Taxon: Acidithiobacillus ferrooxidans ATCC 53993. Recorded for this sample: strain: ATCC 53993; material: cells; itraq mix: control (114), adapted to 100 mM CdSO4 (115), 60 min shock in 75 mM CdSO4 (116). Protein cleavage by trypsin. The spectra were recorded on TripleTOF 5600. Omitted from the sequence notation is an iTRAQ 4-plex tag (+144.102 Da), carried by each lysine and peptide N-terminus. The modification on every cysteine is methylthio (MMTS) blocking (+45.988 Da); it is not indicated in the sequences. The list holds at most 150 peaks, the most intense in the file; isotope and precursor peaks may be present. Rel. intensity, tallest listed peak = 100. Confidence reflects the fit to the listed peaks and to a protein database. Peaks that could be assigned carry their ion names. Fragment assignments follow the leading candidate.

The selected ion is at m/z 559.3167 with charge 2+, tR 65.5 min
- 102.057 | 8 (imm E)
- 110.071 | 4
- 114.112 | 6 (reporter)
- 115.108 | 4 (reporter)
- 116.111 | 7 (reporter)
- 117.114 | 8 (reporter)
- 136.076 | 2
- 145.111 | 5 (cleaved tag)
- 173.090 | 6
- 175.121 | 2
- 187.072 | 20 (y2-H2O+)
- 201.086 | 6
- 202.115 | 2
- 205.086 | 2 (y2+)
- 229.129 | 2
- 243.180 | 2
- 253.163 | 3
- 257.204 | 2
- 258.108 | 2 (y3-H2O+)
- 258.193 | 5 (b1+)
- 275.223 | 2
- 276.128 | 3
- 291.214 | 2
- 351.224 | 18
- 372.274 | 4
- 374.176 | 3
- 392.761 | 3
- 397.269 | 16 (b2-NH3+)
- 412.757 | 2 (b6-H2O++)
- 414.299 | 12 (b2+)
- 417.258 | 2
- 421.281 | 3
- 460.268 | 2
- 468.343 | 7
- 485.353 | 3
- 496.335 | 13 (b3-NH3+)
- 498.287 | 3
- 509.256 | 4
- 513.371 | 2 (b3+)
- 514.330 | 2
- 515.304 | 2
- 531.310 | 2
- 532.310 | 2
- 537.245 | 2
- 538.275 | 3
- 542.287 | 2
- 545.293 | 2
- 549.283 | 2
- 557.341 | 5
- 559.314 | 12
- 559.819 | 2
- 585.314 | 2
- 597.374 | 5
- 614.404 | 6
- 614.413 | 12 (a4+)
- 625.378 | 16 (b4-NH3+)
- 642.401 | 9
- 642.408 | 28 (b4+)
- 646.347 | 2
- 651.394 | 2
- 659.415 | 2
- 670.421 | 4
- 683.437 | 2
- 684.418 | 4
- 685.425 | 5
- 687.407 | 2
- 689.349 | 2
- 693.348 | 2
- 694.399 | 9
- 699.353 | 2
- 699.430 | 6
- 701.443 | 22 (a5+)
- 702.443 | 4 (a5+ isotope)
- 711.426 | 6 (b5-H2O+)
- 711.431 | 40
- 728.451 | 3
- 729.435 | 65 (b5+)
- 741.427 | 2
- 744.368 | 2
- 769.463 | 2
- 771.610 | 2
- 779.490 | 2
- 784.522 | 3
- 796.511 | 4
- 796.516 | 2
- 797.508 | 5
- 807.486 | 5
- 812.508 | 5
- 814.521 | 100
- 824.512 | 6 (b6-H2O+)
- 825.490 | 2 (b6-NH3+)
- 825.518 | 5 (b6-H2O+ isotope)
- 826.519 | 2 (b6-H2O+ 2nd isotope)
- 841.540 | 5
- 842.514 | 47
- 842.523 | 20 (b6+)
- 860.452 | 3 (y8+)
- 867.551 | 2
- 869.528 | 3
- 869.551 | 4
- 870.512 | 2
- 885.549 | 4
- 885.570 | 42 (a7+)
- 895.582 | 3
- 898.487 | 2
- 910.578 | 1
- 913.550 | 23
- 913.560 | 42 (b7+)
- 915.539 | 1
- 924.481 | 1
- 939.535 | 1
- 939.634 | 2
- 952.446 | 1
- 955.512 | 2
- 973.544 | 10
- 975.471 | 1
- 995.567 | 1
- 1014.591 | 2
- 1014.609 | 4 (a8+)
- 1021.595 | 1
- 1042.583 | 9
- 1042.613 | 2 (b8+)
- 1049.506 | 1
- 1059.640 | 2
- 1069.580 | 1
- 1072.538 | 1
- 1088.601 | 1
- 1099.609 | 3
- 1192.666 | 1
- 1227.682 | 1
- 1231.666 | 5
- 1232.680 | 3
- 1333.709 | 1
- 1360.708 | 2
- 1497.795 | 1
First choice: LRVESLAEG
Confidence: 99%
Lower-ranked matches: n/a
Calculated mass: 1116.6261 Da
Error: -6.5 ppm
Bonds covered: 8 of 8
Measured neutral mass: 1116.619 Da